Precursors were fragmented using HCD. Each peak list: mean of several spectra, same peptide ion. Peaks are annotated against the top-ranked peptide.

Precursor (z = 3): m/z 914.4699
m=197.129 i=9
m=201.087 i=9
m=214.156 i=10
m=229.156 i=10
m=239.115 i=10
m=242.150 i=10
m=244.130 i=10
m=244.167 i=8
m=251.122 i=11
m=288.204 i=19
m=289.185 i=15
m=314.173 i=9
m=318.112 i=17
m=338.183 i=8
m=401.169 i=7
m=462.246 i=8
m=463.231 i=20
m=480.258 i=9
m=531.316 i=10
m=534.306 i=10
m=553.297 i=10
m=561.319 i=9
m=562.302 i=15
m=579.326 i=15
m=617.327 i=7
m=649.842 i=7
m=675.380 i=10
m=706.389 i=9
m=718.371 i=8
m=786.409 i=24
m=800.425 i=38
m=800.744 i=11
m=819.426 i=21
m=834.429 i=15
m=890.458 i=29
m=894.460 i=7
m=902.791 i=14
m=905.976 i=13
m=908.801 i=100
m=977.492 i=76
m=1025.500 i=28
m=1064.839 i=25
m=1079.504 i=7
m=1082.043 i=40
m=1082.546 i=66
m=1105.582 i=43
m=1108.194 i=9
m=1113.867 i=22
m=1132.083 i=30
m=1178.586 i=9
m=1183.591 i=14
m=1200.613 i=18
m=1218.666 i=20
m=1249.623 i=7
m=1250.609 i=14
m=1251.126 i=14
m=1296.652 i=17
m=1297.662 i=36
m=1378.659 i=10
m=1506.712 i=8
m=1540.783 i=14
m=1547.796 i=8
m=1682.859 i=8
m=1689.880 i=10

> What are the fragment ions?
288.204 y2 +LR, 617.327 y5 +AEE, 718.371 y6 +T, 819.426 y7 +T, 890.458 y8 +A, 977.492 y9 +S, 1105.582 y10 +K, 553.297 y10(2+), 1218.666 y11 +L, 1025.500 y19(2+), 1082.043 y20(2+) +L, 242.150 b2 +QL, 480.258 b4 +TH, 579.326 b5 +V, 894.460 b8 +LSD, 462.246 b4-18, 463.231 b4-17, 561.319 b5-18, 562.302 b5-17, 675.380 b6-17, 1079.504 b10-17, 1378.659 b13-17, 1506.712 b14-17, 214.156 a2, 908.801 precursor-17(3+), 201.087 internal-AE, 239.115 internal-TH, 338.183 internal-THV, 1082.546 y20(2+) M+1

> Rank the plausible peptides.
QLTHVLSDDSVAEQLKSATTAEELR, almost certain